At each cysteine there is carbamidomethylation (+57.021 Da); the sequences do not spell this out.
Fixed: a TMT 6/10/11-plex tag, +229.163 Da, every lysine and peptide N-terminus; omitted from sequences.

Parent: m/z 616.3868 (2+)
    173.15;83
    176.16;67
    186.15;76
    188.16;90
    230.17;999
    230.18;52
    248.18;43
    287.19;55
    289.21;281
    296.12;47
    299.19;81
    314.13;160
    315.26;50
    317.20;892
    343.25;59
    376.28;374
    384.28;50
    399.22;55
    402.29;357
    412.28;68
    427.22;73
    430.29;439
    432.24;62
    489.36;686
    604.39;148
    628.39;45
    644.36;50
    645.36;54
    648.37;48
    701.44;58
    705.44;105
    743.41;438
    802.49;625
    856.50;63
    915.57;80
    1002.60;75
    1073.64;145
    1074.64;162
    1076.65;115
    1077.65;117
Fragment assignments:
cleaved tag: 230.17
b1: 317.20
y2: 489.36
y5: 802.49
b2: 430.29
b5: 743.41
y1: 376.28
a2: 402.29
a1: 289.21
internal PTD: 314.13
y3: 604.39
y4: 705.44
y6: 915.57
internal LPTD: 427.22
b2-18: 412.28
b6: 856.50
internal PTD-18: 296.12
b4: 628.39
Putative peptide: SLPTDLK 99%
Chemical formula: C50[13C]8H100N10[15N]2O16; Monoisotopic mass: 1230.7589 Da; Mass error: +0.1 ppm; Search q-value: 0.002; Neutral mass: 1230.759 Da; Order taken from the database: none

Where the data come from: This one is from Rattus norvegicus. The sample: material: whole brain. Digestion of the proteins employed trypsin. Fragment spectra were generated by HCD and measured on Orbitrap Fusion.